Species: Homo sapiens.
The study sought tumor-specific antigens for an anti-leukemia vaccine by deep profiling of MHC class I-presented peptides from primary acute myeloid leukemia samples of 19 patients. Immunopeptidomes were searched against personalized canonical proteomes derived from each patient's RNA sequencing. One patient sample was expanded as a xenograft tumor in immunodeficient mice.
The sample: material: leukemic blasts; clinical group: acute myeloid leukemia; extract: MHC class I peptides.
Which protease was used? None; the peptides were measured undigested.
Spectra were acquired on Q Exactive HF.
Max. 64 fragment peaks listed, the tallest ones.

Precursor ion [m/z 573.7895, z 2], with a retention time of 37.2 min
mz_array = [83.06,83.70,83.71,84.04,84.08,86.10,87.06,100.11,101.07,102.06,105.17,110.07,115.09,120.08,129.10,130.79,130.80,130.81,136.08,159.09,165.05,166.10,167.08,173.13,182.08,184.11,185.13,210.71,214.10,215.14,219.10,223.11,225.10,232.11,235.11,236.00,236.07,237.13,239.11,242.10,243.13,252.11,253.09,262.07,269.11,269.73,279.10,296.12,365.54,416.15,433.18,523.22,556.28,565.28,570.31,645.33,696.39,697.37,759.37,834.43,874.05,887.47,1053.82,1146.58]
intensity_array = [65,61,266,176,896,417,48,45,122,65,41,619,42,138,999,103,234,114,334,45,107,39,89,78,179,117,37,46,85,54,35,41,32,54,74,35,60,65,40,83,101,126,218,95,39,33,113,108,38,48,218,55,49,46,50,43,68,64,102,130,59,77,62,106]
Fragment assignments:
mz,ion
182.08,y1 +Y
296.12,y2 +N
433.18,y3 +H
645.33,y5 +IV
759.37,y6 +N
887.47,y7 +K
279.10,y2-NH3
416.15,y3-NH3
242.10,b2-H2O
696.39,b6-H2O
697.37,b6-NH3
834.43,b7-NH3
101.07,a1
232.11,a2
565.28,precursor-NH3(2+)
84.04,Q-NH3 immonium
84.08,K-NH3 immonium
86.10,L/I immonium
87.06,N immonium
110.07,H immonium
136.08,Y immonium
Possible peptides:
1. QMKNIVHNY, probability 0.99
Mods: none; Formula: C50H79N15O14S; Calculated monoisotopic mass: 1145.5652 Da; Precursor mass error: -0.6 ppm; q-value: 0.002; From protein: Epsin-1 (EPN1, Q9Y6I3); Observed mass: 1145.564 Da; Stretches of unproven order: Q1-M2, I5-V6